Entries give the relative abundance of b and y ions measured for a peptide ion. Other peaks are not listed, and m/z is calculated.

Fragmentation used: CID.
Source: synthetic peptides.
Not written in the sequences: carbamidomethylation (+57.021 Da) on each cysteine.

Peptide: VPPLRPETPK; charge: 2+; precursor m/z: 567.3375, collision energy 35
197.128|60 (b2);244.166|60 (y2);345.213|70 (y3);445.758|10 (b8++);469.277|140 (y8++);494.285|10 (b9++);517.803|999 (y9++);727.410|20 (y6);789.462|120 (b7);840.494|20 (y7);
890.509|100 (b8);937.547|539 (y8);987.562|10 (b9);1034.599|10 (y9)

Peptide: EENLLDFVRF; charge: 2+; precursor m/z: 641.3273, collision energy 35
259.092|40 (b2);322.187|500 (y2);373.135|60 (b3);421.256|210 (y3);486.219|120 (b4);512.285|30 (y8++);558.788|450 (b9++);568.324|430 (y4);599.304|170 (b5);683.351|999 (y5);
714.330|60 (b6);796.435|709 (y6);861.399|30 (b7);909.519|80 (y7);960.467|100 (b8);1023.562|110 (y8);1116.568|30 (b9)

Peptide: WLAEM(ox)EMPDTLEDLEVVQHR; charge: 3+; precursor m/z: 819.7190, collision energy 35
300.171|60 (b2);312.178|10 (y2);371.208|30 (b3);440.236|50 (y3);440.754|30 (y7++);500.250|20 (b4);539.305|70 (y4);619.330|20 (y10++);638.373|50 (y5);647.286|20 (b5);
669.854|30 (y11++);727.368|30 (y12++);767.416|80 (y6);776.328|519 (b6);841.414|220 (y14++);880.500|30 (y7);905.936|200 (y15++);907.369|100 (b7);979.453|280 (y16++);995.527|30 (y8);
1043.975|250 (y17++);1079.493|999 (y18++);1124.569|20 (y9);1136.035|60 (y19++);1142.019|10 (b19++);1220.496|10 (b10);1237.654|10 (y10);1550.781|20 (y13)

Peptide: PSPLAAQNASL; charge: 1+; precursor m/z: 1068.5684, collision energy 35
395.229|30 (b4);466.266|150 (b5);532.273|50 (y5);537.303|220 (b6);603.310|60 (y6);665.362|360 (b7);674.347|80 (y7);779.405|190 (b8);787.431|50 (y8);850.442|649 (b9);
884.484|999 (y9);937.474|420 (b10);971.516|30 (y10)